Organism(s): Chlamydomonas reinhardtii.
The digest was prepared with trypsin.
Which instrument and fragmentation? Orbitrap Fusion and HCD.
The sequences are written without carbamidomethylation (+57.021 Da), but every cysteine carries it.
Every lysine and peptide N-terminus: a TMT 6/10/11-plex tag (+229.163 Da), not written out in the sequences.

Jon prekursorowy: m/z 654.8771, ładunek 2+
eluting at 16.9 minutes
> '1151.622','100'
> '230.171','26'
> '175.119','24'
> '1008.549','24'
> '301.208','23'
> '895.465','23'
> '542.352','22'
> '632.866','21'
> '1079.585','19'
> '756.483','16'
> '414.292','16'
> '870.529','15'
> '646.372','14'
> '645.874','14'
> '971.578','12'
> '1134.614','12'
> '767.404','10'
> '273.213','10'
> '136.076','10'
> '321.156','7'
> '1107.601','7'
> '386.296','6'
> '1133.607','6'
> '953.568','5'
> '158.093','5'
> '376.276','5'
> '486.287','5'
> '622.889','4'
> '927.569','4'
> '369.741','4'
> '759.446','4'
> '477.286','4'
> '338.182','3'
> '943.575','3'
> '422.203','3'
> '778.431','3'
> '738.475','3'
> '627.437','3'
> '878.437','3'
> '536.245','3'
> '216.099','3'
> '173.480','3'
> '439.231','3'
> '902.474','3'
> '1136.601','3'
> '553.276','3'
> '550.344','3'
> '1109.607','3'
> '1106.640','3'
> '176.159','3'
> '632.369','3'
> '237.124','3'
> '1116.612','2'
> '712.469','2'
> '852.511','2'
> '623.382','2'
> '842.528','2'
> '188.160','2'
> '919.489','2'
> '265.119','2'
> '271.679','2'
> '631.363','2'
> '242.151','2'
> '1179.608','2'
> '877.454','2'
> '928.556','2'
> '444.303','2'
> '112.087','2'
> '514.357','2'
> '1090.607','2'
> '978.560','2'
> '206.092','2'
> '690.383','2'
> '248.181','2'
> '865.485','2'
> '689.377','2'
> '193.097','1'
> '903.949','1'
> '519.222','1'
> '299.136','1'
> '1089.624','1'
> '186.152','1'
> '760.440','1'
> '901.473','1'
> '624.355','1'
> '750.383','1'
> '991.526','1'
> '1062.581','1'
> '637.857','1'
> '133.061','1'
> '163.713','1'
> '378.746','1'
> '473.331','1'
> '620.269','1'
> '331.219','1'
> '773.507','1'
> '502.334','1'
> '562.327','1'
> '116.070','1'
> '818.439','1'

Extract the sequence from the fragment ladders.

Precursor m/z = 654.8771, charge = 2+, neutral mass = 1307.740 Da.

In the y series, reading runs from the C-terminus and begins at water plus a proton (19.018):
y1 175.119: +156.101 = R
y2 338.182: +163.063 = Y
y3 439.231: +101.049 = T
y4 553.276: +114.045 = N
y6 767.404: +214.128 = a gap, perhaps L/I + T
y7 895.465: +128.061 = Q
y8 1008.549: +113.084 = L/I
MH+ exceeds the last y ion by 300.20, corresponding to A with the terminal +229.16

Reading the b ions from the N-terminus, with a proton (1.007) as the start:
b1 301.208: +300.201 = A with the terminal +229.16
b2 414.292: +113.084 = L/I
b3 542.352: +128.060 = Q
b5 756.483: +214.131 = a gap, perhaps L/I + T
b6 870.529: +114.046 = N
b7 971.578: +101.049 = T
Last b ion to MH+ minus water: 319.16 = a gap, perhaps R + Y

Reading, N- to C-terminus: ALQ<gap 214.131>NTYR (unresolved stretches are given as masses). L stands for leucine or isoleucine, which have the same mass.

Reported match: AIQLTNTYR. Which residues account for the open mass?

214.131 Da is LT, whose residues add up to 214.132.
Peptide mass: 1307.740 Da (calculated).

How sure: 0.99
Ion assignments:
mz,ion
175.119,y1
338.182,y2
439.231,y3
553.276,y4
767.404,y6
895.465,y7
1008.549,y8
301.208,b1
414.292,b2
542.352,b3
756.483,b5
870.529,b6
971.578,b7
158.093,y1-NH3
321.156,y2-NH3
422.203,y3-NH3
536.245,y4-NH3
750.383,y6-NH3
877.454,y7-H2O
878.437,y7-NH3
991.526,y8-NH3
738.475,b5-H2O
852.511,b6-H2O
953.568,b7-H2O
273.213,a1
386.296,a2
514.357,a3
842.528,a6
943.575,a7
645.874,prec-H2O 2+
646.372,prec-NH3 2+
216.099,TN internal
237.124,TY-CO internal
242.151,IQ internal
265.119,TY internal
112.087,imm(R-NH3)
136.076,imm(Y)
230.171,whole tag